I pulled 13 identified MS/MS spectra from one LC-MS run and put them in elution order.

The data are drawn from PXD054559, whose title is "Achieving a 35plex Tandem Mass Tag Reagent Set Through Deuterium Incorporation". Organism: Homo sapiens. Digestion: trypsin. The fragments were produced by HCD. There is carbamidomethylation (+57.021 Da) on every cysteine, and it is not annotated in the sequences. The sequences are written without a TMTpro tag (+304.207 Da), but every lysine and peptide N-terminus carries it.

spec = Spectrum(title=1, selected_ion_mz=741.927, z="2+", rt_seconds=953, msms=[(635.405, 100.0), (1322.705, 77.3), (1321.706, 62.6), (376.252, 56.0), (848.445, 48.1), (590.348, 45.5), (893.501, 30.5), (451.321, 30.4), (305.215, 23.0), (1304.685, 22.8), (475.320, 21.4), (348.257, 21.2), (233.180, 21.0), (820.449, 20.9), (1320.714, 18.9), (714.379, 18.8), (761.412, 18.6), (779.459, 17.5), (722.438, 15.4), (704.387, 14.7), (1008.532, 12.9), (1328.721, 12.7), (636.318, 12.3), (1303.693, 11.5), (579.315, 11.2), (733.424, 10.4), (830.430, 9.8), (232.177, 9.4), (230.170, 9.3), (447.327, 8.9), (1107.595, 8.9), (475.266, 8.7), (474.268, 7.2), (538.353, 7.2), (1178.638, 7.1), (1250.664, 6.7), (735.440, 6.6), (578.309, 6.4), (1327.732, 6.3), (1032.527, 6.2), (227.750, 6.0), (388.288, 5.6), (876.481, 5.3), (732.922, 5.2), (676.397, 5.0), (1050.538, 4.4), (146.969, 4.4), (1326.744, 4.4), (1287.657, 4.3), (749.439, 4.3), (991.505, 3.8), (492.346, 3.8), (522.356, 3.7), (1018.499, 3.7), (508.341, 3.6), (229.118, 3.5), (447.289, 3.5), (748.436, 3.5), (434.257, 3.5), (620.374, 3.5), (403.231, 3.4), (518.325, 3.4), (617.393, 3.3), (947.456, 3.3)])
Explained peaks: 635.405 = y3+; 376.252 = b1+; 848.445 = b6+; 590.348 = b3+; 893.501 = y6+; 451.321 = y1+; 305.215 = intact tag; 475.320 = b2+; 348.257 = a1+; 820.449 = a6+; 761.412 = b5+; 779.459 = y5+; 722.438 = y4+; 704.387 = b4+; 1008.532 = y7+; 830.430 = b6-H2O+; 447.327 = a2+; 1107.595 = y8+; 538.353 = y2+; 1032.527 = b8+; 876.481 = y6-NH3+; 732.922 = precursor-H2O++; 676.397 = a4+; 991.505 = y7-NH3+; 617.393 = y3-H2O+
Hits: {"AVDNGSPSK": "99%"}
Modified residues: only the fixed ones; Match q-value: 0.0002; From protein: Protocadherin Fat 1 (FAT1, Q14517); Protein positions: 2675-2683

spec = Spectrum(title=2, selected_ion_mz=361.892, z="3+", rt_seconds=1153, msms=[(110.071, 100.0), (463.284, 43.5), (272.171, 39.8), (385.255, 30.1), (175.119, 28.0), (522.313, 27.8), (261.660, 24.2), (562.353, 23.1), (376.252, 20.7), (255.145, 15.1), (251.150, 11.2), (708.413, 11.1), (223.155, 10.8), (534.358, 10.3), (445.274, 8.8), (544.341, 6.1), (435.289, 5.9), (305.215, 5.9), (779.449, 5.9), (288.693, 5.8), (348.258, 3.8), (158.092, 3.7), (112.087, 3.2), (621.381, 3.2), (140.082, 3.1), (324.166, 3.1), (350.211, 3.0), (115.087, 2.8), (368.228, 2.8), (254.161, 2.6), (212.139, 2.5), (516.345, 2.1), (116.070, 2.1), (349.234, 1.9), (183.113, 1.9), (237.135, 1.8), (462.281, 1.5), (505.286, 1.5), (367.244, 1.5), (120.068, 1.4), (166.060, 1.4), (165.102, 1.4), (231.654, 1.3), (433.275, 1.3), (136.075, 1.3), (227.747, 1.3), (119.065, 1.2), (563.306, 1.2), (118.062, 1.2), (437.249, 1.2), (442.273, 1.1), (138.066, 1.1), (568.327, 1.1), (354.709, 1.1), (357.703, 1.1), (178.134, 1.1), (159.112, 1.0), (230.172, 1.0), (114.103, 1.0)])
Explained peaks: 110.071 = imm H; 463.284 = b2+; 272.171 = y2+; 385.255 = y3+; 175.119 = y1+; 522.313 = y4+; 261.660 = y4++; 562.353 = b3+; 376.252 = b1+; 255.145 = y2-NH3+; 251.150 = int(HL); 708.413 = y6+; 223.155 = int(HL-CO); 534.358 = a3+; 445.274 = b2-H2O+; 544.341 = b3-H2O+; 435.289 = a2+; 305.215 = intact tag; 348.258 = a1+; 158.092 = y1-NH3+; 112.087 = imm R-NH3; 621.381 = y5+; 324.166 = int(SVH); 350.211 = b4++; 368.228 = y3-NH3+; 254.161 = y2-H2O+; 237.135 = int(VH); 505.286 = y4-NH3+; 367.244 = y3-H2O+; 437.249 = int(SVHL); 354.709 = y6++
Hits: {"ASVHLPR": "99%"}
Modified residues: only the fixed ones; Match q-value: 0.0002; From protein: Chromodomain-helicase-DNA-binding protein 1-like (CHD1L, Q86WJ1); Protein positions: 836-842

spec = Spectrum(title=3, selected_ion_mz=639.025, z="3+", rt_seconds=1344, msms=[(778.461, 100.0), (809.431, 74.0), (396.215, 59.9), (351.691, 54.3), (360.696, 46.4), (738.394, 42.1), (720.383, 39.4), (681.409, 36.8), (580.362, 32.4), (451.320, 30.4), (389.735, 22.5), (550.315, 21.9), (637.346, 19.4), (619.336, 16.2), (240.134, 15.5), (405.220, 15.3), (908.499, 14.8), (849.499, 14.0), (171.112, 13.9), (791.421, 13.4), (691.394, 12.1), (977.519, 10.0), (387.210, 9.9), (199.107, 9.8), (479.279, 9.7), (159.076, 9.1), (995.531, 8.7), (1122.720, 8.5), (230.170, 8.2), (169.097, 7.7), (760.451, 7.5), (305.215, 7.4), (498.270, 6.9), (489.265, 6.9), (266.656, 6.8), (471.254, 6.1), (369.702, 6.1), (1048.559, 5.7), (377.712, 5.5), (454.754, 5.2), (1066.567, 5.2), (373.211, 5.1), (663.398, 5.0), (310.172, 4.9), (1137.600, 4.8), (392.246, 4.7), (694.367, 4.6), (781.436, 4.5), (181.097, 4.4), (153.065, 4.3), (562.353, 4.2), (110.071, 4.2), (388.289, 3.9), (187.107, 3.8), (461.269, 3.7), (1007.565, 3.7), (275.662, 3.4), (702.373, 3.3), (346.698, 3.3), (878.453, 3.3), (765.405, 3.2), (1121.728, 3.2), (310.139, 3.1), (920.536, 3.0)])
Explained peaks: 778.461 = y4+; 809.431 = b6+; 738.394 = b5+; 720.383 = b5-H2O+; 681.409 = y3+; 580.362 = y2+; 451.320 = y1+; 389.735 = y4++; 550.315 = b3+; 637.346 = b4+; 619.336 = b4-H2O+; 240.134 = int(AAP); 908.499 = b7+; 849.499 = y5+; 171.112 = int(AV); 791.421 = b6-H2O+; 977.519 = b8-H2O+; 199.107 = int(PT); 479.279 = b2+; 159.076 = int(SA); 995.531 = b8+; 169.097 = int(AP); 760.451 = y4-H2O+; 305.215 = intact tag; 1048.559 = b9-H2O+; 1066.567 = b9+; 663.398 = y3-H2O+; 1137.600 = b10+; 392.246 = b1+; 781.436 = a6+; 181.097 = int(PT-H2O); 562.353 = y2-H2O+; 187.107 = int(VS); 461.269 = b2-H2O+; 1007.565 = y7+; 920.536 = y6+
Hits: {"SSASTAVSAAPTEK": "99%"}
Modified residues: only the fixed ones; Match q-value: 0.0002; From protein: Glucocorticoid receptor (NR3C1, P04150); Protein positions: 141-154

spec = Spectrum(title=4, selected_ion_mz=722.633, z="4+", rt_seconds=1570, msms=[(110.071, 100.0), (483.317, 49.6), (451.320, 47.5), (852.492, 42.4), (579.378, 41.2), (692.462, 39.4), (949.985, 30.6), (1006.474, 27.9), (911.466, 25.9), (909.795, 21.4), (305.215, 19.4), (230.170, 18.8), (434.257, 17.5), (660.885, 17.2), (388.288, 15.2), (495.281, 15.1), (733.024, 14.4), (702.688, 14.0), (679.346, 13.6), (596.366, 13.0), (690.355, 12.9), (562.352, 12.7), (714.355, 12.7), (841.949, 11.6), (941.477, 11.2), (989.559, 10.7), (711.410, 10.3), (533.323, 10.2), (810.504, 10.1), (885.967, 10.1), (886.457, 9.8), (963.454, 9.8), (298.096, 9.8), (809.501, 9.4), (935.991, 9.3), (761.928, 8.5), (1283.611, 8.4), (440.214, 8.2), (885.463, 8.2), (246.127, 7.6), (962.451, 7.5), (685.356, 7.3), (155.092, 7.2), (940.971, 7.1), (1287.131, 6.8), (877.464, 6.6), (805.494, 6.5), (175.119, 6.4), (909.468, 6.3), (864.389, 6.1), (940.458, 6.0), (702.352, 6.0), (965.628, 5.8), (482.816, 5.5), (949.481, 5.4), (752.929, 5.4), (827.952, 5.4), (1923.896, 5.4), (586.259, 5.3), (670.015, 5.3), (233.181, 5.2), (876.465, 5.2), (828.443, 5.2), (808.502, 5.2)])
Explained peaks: 110.071 = imm H; 483.317 = b3++; 451.320 = y1+; 852.492 = y4+; 579.378 = y2+; 692.462 = y3+; 949.985 = b11++; 305.215 = intact tag; 434.257 = b1+; 660.885 = b6++; 495.281 = y5++; 679.346 = b12+++; 596.366 = b5++; 562.352 = y2-NH3+; 841.949 = b9++; 941.477 = b11-NH3++; 989.559 = y5+; 711.410 = b7++; 533.323 = b2+; 885.967 = b10++ isotope; 298.096 = int(HC); 761.928 = b8++; 885.463 = b10++; 965.628 = b3+; 752.929 = b8-H2O++; 876.465 = b10-H2O++
Hits: {"EVKPEETTCSEHCLQK": "99%"}
Modified residues: only the fixed ones; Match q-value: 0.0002; From protein: Mitochondrial import inner membrane translocase subunit Tim9 (TIMM9, Q9Y5J7); Protein positions: 40-55

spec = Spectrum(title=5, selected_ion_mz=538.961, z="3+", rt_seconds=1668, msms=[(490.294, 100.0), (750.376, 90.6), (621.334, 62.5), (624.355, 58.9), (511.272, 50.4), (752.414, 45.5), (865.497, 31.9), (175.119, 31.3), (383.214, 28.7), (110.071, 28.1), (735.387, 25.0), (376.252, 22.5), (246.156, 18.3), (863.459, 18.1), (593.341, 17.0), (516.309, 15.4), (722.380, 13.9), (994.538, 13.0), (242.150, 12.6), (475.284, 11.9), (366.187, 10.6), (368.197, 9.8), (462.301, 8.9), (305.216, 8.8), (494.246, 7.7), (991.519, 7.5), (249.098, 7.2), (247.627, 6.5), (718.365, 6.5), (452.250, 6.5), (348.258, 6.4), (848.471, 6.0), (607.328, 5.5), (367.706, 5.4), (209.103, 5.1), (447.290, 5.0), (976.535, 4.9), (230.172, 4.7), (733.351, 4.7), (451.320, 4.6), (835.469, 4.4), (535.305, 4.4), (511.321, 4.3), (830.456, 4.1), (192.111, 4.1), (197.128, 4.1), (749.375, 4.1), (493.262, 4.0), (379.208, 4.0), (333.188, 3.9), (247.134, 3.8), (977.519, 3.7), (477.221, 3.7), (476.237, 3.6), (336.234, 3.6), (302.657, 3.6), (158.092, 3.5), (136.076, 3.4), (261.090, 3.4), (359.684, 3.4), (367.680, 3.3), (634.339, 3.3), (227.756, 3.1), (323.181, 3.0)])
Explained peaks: 490.294 = b2+; 750.376 = b4+; 621.334 = b3+; 624.355 = y5+; 511.272 = y4+; 752.414 = y6+; 865.497 = y7+; 175.119 = y1+; 383.214 = y3+; 110.071 = imm H; 735.387 = y6-NH3+; 376.252 = b1+; 246.156 = y2+; 863.459 = b5+; 593.341 = a3+; 722.380 = a4+; 994.538 = y8+; 242.150 = int(LQ); 366.187 = y3-NH3+; 368.197 = y6-NH3++; 462.301 = a2+; 305.216 = intact tag; 494.246 = y4-NH3+; 991.519 = b6+; 247.627 = y4-NH3++; 348.258 = a1+; 848.471 = y7-NH3+; 607.328 = y5-NH3+; 209.103 = int(HA); 976.535 = y8-H2O+; 733.351 = b4-NH3+; 835.469 = a5+; 192.111 = y3++; 493.262 = y4-H2O+; 379.208 = int(LQH); 977.519 = y8-NH3+; 158.092 = y1-NH3+; 261.090 = int(ME)
Hits: {"ANMELQLQHAR": "99%"}
Modified residues: only the fixed ones; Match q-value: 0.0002; From protein: Mirror-image polydactyly gene 1 protein (MIPOL1, Q8TD10); Protein positions: 399-409

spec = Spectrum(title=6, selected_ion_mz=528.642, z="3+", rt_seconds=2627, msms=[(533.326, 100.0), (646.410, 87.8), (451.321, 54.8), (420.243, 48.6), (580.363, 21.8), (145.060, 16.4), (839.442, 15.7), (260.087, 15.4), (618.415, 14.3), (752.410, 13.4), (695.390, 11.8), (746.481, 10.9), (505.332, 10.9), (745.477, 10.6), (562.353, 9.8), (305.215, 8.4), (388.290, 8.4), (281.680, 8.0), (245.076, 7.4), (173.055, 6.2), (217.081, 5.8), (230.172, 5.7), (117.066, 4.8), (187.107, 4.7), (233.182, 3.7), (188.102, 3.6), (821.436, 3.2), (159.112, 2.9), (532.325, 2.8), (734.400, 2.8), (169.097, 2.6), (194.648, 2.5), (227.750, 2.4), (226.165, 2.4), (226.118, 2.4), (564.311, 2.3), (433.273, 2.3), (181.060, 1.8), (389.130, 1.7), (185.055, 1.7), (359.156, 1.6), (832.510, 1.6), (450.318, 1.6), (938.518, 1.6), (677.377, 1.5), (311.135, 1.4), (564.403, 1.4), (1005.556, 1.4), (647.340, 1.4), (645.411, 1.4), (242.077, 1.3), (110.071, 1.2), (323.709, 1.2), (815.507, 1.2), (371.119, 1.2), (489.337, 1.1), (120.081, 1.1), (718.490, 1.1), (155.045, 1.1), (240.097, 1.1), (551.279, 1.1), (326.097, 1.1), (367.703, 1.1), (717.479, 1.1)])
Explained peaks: 533.326 = b2+; 646.410 = b3+; 451.321 = y1+; 420.243 = b1+; 580.363 = y2+; 145.060 = int(SG); 839.442 = y5+; 260.087 = int(SGD); 618.415 = a3+; 752.410 = y4+; 695.390 = y3+; 505.332 = a2+; 745.477 = b4+; 562.353 = y2-H2O+; 305.215 = intact tag; 281.680 = y2-H2O++; 245.076 = int(DE); 173.055 = int(GD); 217.081 = int(DE-CO); 117.066 = int(SG-CO); 187.107 = int(VS); 821.436 = y5-H2O+; 159.112 = int(VS-CO); 734.400 = y4-H2O+; 169.097 = int(VS-H2O); 226.165 = y1++; 389.130 = int(SGDE); 359.156 = int(VSGD); 832.510 = b5+; 938.518 = y6+; 677.377 = y3-H2O+; 242.077 = int(SGD-H2O); 367.703 = y4-H2O++; 717.479 = a4+
Hits: {"DLIVSGDEK": "99%"}
Modified residues: only the fixed ones; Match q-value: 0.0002; From protein: Gem-associated protein 5 (GEMIN5, Q8TEQ6); Protein positions: 123-131

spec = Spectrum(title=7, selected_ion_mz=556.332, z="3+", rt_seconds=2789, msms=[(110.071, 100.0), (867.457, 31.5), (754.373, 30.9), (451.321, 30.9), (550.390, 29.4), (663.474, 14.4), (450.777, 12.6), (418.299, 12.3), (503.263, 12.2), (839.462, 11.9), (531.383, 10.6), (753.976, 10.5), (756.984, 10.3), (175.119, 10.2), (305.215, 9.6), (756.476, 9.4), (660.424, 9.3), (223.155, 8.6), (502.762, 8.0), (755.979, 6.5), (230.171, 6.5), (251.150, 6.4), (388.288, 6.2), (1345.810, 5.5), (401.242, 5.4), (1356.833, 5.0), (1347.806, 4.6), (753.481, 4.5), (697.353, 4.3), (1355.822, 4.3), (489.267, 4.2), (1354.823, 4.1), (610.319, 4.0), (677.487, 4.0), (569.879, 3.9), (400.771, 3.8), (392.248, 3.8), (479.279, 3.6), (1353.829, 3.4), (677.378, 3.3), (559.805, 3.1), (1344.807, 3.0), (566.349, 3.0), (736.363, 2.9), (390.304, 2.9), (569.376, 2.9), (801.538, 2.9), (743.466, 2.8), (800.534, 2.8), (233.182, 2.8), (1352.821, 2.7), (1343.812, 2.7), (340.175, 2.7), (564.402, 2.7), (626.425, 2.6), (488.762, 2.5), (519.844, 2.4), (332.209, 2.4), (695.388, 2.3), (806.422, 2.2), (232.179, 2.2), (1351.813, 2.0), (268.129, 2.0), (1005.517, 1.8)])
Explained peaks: 110.071 = imm H; 867.457 = b6+; 754.373 = b5+; 451.321 = y1+; 550.390 = y2+; 663.474 = y3+; 839.462 = a6+; 305.215 = intact tag; 223.155 = int(LH-CO); 502.762 = b7++; 251.150 = int(LH); 697.353 = b4+; 610.319 = b3+; 400.771 = y4++; 392.248 = b1+; 479.279 = b2+; 736.363 = b5-H2O+; 801.538 = y4+ isotope; 800.534 = y4+
Hits: {"SSMSGLHLVK": "99%"}
Modified residues: only the fixed ones; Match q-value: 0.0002; From protein: Acetyl-CoA carboxylase 1 (ACACA, Q13085); Protein positions: 77-86

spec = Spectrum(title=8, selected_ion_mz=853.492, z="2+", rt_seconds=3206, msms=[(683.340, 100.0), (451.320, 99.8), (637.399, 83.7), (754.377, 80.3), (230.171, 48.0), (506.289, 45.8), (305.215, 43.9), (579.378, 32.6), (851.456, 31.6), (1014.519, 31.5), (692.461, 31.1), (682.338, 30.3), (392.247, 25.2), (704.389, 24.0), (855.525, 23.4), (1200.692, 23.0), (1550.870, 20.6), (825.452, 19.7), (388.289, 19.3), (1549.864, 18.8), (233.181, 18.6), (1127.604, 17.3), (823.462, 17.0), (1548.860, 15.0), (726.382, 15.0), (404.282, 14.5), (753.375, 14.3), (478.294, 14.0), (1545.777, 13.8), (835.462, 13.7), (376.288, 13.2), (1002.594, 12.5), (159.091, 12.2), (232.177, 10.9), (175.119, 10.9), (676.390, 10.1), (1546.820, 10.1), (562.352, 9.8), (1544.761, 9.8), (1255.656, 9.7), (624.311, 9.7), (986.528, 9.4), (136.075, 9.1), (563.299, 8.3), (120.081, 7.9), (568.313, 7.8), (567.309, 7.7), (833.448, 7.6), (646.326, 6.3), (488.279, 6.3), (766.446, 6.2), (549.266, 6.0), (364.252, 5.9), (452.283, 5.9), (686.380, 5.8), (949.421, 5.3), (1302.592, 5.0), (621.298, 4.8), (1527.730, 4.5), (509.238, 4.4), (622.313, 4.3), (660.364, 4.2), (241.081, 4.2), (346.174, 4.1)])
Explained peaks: 451.320 = y1+; 506.289 = b2+; 305.215 = intact tag; 579.378 = y2+; 851.456 = b5+; 1014.519 = b6+; 692.461 = y3+; 392.247 = b1+; 704.389 = b4+; 855.525 = y4+; 1200.692 = y7+; 1127.604 = b7+; 823.462 = a5+; 478.294 = a2+; 1002.594 = y5+; 676.390 = a4+; 562.352 = y2-NH3+; 1255.656 = b8+; 986.528 = a6+; 136.075 = imm Y; 120.081 = imm F; 833.448 = b5-H2O+; 488.279 = b2-H2O+; 364.252 = a1+; 686.380 = b4-H2O+; 509.238 = int(PTFY); 346.174 = int(PTF)
Hits: {"SNPTFYLQK": "99%"}
Modified residues: only the fixed ones; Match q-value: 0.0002; From protein: Acyl-CoA dehydrogenase family member 11 (ACAD11, Q709F0); Protein positions: 54-62

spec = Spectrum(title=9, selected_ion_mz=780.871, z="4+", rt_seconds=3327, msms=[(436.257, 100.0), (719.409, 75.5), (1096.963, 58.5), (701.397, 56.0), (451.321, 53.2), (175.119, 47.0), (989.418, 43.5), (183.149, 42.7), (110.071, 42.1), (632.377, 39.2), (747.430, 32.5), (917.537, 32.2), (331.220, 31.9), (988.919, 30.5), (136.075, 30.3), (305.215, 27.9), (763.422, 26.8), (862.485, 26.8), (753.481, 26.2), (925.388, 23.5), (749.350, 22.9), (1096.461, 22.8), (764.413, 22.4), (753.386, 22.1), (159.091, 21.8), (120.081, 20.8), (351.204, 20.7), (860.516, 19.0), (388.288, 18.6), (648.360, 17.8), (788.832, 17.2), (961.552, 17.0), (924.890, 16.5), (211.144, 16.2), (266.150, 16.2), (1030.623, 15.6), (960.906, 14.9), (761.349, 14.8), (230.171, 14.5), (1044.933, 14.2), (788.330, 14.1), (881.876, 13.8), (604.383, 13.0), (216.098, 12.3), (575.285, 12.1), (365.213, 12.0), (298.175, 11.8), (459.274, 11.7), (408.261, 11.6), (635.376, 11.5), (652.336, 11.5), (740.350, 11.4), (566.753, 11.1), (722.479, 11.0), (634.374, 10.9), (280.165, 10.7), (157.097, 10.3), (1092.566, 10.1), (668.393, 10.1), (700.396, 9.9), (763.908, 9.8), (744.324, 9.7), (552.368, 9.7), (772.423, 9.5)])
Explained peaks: 436.257 = b1+; 719.409 = b4+; 1096.963 = y19++ isotope; 701.397 = b4-H2O+; 175.119 = y1+; 989.418 = y17++ isotope; 632.377 = b3+; 331.220 = y2+; 988.919 = y17++; 305.215 = intact tag; 925.388 = y15++ isotope; 1096.461 = y19++; 159.091 = imm W; 788.832 = y13++ isotope; 924.890 = y15++; 761.349 = y6+; 788.330 = y13++; 604.383 = a3+; 216.098 = int(GAS); 575.285 = y4+; 298.175 = int(SPI); 408.261 = a1+; 566.753 = y9++; 280.165 = int(SPI-H2O); 744.324 = y6-NH3+
Hits: {"MPVSPISQGASWAQEDQQDADEDRR": "99%"}
Modified residues: only the fixed ones; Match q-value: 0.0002; From protein: Mixed lineage kinase domain-like protein (MLKL, Q8NB16); Protein positions: 122-146

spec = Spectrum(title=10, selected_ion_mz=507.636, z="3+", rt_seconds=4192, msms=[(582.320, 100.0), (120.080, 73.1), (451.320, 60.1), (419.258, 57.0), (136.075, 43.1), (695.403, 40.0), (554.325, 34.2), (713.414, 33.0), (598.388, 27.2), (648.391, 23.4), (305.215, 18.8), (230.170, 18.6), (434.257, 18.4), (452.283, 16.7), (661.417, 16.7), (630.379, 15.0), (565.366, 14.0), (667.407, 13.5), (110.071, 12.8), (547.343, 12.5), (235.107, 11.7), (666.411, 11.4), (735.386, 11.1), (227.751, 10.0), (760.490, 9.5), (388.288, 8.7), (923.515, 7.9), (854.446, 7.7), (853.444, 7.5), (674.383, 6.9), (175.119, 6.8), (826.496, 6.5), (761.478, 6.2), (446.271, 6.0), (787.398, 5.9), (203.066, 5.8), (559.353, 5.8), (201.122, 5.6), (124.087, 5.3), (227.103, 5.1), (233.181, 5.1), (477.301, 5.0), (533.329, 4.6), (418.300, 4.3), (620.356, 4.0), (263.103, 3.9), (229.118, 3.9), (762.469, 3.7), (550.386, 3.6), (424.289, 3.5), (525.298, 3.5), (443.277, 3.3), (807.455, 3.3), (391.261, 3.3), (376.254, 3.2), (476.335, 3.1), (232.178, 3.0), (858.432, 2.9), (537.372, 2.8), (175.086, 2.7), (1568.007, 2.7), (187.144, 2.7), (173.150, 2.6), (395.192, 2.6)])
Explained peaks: 582.320 = b2+; 120.080 = imm F; 451.320 = y1+; 419.258 = b1+; 136.075 = imm Y; 695.403 = b3+; 554.325 = a2+; 713.414 = y3+; 598.388 = y2+; 305.215 = intact tag; 667.407 = a3+; 235.107 = int(DF-CO); 923.515 = b5+; 826.496 = y4+; 201.122 = int(ID-CO); 263.103 = int(DF); 229.118 = int(ID); 391.261 = a1+
Hits: {"NYLIDFK": "99%"}
Modified residues: only the fixed ones; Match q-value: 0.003; From protein: Testis-expressed protein 10 (TEX10, Q9NXF1); Protein positions: 386-392

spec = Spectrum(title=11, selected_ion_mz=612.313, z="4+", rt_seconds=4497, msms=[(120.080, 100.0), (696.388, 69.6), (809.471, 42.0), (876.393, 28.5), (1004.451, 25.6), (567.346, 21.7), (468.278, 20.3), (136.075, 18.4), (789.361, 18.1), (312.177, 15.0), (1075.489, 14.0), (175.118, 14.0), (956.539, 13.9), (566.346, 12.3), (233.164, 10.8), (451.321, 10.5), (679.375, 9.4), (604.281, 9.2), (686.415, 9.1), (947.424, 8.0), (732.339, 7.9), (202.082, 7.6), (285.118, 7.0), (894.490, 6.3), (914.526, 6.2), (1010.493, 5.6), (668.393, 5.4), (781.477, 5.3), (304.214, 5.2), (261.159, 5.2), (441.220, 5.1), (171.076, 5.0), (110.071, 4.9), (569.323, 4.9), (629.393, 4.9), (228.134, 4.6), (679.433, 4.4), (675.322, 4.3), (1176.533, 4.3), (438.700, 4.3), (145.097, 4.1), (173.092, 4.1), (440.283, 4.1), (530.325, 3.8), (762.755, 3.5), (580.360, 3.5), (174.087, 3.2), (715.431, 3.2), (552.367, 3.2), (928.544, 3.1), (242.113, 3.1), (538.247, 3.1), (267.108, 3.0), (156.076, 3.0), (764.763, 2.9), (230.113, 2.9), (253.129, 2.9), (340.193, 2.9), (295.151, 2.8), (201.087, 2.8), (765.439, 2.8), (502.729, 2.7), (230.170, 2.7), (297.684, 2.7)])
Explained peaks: 120.080 = imm F; 696.388 = b3+; 809.471 = b4+; 876.393 = y8+; 1004.451 = y10+; 567.346 = b2+; 468.278 = b1+; 136.075 = imm Y; 789.361 = y7+; 312.177 = y2+; 1075.489 = y11+; 175.118 = y1+; 956.539 = b5+; 233.164 = int(LF-CO); 604.281 = y4+; 947.424 = y9+; 732.339 = y6+; 202.082 = int(NS); 668.393 = a3+; 781.477 = a4+; 261.159 = int(LF); 441.220 = y3+; 110.071 = imm H; 228.134 = int(LN); 675.322 = y5+; 1176.533 = y12+; 438.700 = y8++; 145.097 = int(TA-CO); 173.092 = int(TA); 440.283 = a1+; 174.087 = int(NS-CO); 928.544 = a5+; 538.247 = y11++; 267.108 = int(EH); 230.113 = int(TAG); 295.151 = y2-NH3+; 502.729 = y10++
Hits: {"YVELFLNSTAGASGGAYEHR": "99%"}
Modified residues: only the fixed ones; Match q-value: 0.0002; From protein: Heterogeneous nuclear ribonucleoprotein H (HNRNPH1, P31943); Protein positions: 356-375

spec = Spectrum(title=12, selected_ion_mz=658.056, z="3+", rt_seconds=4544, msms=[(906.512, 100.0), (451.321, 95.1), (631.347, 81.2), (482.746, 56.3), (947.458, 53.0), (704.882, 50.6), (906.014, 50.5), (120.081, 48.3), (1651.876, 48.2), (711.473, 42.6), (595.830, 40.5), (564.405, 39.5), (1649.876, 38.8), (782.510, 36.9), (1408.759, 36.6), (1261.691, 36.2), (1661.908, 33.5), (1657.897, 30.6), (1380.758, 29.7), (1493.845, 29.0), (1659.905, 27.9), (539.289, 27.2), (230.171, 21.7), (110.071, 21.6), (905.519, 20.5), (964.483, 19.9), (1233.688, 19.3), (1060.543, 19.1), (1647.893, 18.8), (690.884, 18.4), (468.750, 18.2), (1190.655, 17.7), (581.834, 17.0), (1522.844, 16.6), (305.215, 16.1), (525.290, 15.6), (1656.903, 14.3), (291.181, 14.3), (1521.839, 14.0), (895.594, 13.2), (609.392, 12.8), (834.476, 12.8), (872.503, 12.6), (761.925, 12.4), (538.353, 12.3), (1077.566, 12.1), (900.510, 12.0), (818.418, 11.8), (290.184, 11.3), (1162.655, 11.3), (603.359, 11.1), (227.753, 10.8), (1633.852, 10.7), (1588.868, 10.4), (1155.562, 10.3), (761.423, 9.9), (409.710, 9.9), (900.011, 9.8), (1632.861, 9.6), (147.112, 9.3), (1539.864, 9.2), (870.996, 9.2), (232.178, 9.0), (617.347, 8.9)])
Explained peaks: 451.321 = y1+; 631.347 = b8++; 482.746 = b5++; 947.458 = b5-NH3+; 704.882 = b9++; 120.081 = imm F; 711.473 = y3+; 595.830 = b7++; 564.405 = y2+; 782.510 = y4+; 1408.759 = b9+; 1261.691 = b8+; 1380.758 = a9+; 1493.845 = a10+; 539.289 = b6++; 964.483 = b5+; 1233.688 = a8+; 1060.543 = b6-NH3+; 1190.655 = b7+; 1522.844 = b10+ isotope; 305.215 = intact tag; 1521.839 = b10+; 895.594 = y5+; 761.925 = b10++ isotope; 1077.566 = b6+; 818.418 = b4-NH3+; 1162.655 = a7+; 761.423 = b10++; 409.710 = b4-NH3++
Hits: {"MNREEILAFIK": "99%"}
Modified residues: only the fixed ones; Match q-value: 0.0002; From protein: Geranylgeranyl transferase type-2 subunit beta (RABGGTB, P53611); Protein positions: 66-76

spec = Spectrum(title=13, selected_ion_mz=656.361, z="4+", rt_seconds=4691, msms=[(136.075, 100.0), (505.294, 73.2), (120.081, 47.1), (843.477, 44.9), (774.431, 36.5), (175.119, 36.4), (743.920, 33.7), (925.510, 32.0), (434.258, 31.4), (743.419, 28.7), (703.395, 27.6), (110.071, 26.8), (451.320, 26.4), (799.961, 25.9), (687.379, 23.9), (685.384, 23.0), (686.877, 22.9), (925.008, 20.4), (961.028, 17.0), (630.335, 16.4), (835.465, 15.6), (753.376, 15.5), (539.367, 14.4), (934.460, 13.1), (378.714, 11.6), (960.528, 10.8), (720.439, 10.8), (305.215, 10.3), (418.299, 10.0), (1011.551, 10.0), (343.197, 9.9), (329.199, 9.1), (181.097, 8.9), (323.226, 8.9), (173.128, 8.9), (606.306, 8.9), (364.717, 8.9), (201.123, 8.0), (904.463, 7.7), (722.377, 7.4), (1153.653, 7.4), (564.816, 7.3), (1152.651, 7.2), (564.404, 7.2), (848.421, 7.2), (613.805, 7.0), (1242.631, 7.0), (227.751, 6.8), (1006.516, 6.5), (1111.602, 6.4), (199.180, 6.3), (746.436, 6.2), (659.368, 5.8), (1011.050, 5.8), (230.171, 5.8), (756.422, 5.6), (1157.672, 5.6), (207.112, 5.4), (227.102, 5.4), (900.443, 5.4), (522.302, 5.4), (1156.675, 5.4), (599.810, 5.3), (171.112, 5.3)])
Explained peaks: 136.075 = imm Y; 505.294 = b2+; 843.477 = y14++; 774.431 = b5+; 175.119 = y1+; 743.920 = y12++ isotope; 925.510 = y15++ isotope; 434.258 = b1+; 743.419 = y12++; 703.395 = b4+; 110.071 = imm H; 799.961 = y13++; 687.379 = y11++ isotope; 685.384 = b4-H2O+; 686.877 = y11++; 925.008 = y15++; 961.028 = y16++ isotope; 630.335 = y10++; 835.465 = y7+; 960.528 = y16++; 720.439 = y6+; 305.215 = intact tag; 1011.551 = y17++ isotope; 173.128 = int(SL-CO); 201.123 = int(SL); 564.816 = y9++; 1242.631 = y10-NH3+; 1006.516 = b7-H2O+; 1111.602 = y9-NH3+; 746.436 = a5+; 1011.050 = y17++; 756.422 = b5-H2O+; 171.112 = int(AV)
Hits: {"EAPTAYSLLIMHRDVIYAVR": "90%"}
Modified residues: only the fixed ones; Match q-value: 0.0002; From protein: Amidophosphoribosyltransferase (PPAT, Q06203); Protein positions: 179-198